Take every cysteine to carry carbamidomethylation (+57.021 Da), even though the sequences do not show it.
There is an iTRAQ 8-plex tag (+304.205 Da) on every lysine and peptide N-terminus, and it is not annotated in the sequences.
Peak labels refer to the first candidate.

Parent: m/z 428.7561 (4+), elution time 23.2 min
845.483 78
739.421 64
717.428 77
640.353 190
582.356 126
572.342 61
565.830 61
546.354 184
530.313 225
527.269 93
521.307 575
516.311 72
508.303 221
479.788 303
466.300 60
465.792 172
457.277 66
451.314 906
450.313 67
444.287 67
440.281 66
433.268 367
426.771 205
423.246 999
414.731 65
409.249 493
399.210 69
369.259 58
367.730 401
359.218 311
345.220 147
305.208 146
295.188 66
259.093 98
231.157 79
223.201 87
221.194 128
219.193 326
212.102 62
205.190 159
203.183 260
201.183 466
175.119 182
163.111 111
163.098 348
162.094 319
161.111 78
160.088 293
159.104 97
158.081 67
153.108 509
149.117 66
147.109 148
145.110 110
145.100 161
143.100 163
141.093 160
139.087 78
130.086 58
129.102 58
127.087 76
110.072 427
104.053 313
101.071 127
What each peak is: {"Imm-Q": 101.071, "Imm-M": 104.053, "b(1)^2+": 231.157, "b(2)^2+": 295.188, "b(3)^2+": 359.218, "b(4)-17^2+": 414.731, "b(4)^2+": 423.246, "y(1)": 451.314, "b(5)^2+": 479.788, "b(6)-18^2+": 521.307, "b(6)^2+": 530.313, "b(7)^2+": 565.830, "b(2)-17": 572.342, "y(2)": 582.356, "b(3)": 717.428, "b(4)": 845.483}
Matches: {"RQQQLTAMK": "firm"}
Mods: only the fixed ones; Elemental formula: C59[13C]14H130N22[15N]2O20S; Calculated mass: 1711.0024 Da; Mass error: -4.2 ppm; Bonds covered: 8 of 8; Observed mass: 1710.995 Da; Order taken from the database: none

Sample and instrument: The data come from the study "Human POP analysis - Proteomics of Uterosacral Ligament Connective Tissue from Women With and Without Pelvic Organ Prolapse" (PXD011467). Sample origin: Homo sapiens. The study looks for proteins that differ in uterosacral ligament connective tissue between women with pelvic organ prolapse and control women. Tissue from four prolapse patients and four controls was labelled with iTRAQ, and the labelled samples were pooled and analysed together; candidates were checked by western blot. The protease here was trypsin. The experiment used Q Exactive as its mass spectrometer.